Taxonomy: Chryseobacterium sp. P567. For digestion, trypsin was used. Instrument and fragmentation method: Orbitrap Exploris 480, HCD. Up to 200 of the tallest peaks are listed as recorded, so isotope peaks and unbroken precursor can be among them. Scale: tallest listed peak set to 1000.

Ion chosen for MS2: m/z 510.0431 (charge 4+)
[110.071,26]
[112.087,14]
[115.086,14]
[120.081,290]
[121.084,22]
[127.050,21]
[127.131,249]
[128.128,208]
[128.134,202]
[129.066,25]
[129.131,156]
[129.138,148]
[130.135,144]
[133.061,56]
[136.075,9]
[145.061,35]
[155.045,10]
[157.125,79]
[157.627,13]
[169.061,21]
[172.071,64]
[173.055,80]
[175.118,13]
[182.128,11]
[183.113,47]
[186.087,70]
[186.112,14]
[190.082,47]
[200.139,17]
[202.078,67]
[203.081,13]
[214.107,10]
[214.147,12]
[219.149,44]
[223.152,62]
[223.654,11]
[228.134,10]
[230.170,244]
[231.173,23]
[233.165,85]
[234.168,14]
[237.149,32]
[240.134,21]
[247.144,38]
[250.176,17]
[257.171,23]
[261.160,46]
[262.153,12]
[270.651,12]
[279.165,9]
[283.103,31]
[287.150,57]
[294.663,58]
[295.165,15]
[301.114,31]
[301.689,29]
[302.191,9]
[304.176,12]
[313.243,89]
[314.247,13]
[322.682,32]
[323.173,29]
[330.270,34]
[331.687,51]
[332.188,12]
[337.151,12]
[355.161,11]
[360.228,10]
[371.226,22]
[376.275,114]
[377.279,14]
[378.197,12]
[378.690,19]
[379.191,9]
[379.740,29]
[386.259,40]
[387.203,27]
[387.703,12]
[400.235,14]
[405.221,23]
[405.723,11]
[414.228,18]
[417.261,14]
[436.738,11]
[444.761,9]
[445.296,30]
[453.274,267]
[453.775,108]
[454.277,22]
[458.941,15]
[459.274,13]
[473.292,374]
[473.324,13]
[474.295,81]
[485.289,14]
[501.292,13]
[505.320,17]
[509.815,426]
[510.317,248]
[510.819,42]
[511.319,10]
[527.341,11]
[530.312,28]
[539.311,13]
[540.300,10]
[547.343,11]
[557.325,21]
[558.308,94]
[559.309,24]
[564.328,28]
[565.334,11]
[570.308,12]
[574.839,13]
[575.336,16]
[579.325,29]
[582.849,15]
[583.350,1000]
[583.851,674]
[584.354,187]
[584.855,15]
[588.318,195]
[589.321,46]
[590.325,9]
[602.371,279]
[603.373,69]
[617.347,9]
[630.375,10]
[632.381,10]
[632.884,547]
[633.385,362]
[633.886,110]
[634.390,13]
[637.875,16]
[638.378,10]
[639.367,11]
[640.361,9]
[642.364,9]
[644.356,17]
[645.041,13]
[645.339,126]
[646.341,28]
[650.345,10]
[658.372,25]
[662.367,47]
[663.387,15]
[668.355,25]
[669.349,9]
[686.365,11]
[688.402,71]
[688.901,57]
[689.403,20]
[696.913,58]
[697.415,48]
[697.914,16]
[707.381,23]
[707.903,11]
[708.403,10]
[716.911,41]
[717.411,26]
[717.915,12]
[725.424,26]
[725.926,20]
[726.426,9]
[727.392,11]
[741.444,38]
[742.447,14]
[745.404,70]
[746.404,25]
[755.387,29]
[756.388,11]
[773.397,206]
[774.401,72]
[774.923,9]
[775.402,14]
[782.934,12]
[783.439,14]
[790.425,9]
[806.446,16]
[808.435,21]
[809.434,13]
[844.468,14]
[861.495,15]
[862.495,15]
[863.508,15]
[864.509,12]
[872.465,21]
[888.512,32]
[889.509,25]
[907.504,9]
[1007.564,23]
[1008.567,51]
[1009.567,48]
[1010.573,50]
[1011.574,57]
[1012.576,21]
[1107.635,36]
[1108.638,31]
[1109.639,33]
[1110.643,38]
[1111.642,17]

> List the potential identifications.
1. DK[TMT6plex]DGQVFLFRPEK[TMT6plex] | 99%

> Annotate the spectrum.
y1 (376.275); y2 (505.320); y3 (602.371); y3²⁺ (301.689); y4²⁺ (379.740); y5²⁺ (453.274); y7²⁺ (583.350); y8²⁺ (632.884); y9²⁺ (696.913); y10²⁺ (725.424); y11²⁺ (782.934); b2 (473.292); b2²⁺ (237.149); b3 (588.318); b3²⁺ (294.663); b4 (645.339); b4²⁺ (323.173); b5 (773.397); b5²⁺ (387.203); b6 (872.465); b6²⁺ (436.738); y4-NH3 (741.444); y4-NH3²⁺ (371.226); y5-NH3 (888.512); y5-NH3²⁺ (444.761); y7-NH3²⁺ (574.839); y9-NH3²⁺ (688.402); y10-NH3²⁺ (716.911); b3-H2O (570.308); b5-H2O (755.387); b5-H2O²⁺ (378.197); b5-NH3²⁺ (378.690); a2 (445.296); a4 (617.347); a5 (745.404); a6 (844.468); int. DG-CO (145.061); int. DG (173.055); int. GQ (186.087); int. QV-CO (200.139); int. VF-CO (219.149); int. QV (228.134); int. FL-CO (233.165); int. VF (247.144); int. FL (261.160); int. DGQ (301.114); int. FR (304.176); int. VFL (360.228); int. LFR (417.261); int. K[TMT6plex]DG (530.312); int. FLFR (564.328); int. K[TMT6plex]DGQ (658.372); imm R-NH3 (112.087); imm F (120.081); whole tag (230.170); reporter ion (127.131); reporter ion (128.128); reporter ion (128.134); reporter ion (129.131); reporter ion (129.138); reporter ion (130.135); imm F iso1 (121.084); whole tag iso1 (231.173); int. FL-CO iso1 (234.168); b3²⁺ iso1 (295.165); y3²⁺ iso1 (302.191); y1 iso1 (377.279); b5-NH3²⁺ iso1 (379.191); b5²⁺ iso1 (387.703); y5²⁺ iso1 (453.775); y5²⁺ iso2 (454.277); b2 iso1 (474.295); int. FLFR iso1 (565.334); y7-NH3²⁺ iso1 (575.336); y7²⁺ iso1 (583.851); y7²⁺ iso2 (584.354); y7²⁺ iso3 (584.855); b3 iso1 (589.321); b3 iso2 (590.325); y3 iso1 (603.373); y8²⁺ iso1 (633.385); y8²⁺ iso2 (633.886); y8²⁺ iso3 (634.390); b4 iso1 (646.341); y9-NH3²⁺ iso1 (688.901); y9-NH3²⁺ iso2 (689.403); y9²⁺ iso1 (697.415); y9²⁺ iso2 (697.914); y10-NH3²⁺ iso1 (717.411); y10-NH3²⁺ iso2 (717.915); y10²⁺ iso1 (725.926); y10²⁺ iso2 (726.426); y4-NH3 iso1 (742.447); a5 iso1 (746.404); b5-H2O iso1 (756.388); b5 iso1 (774.401); b5 iso2 (775.402); y11²⁺ iso1 (783.439); y5-NH3 iso1 (889.509)

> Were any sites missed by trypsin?
The sequence shows 1: after K2.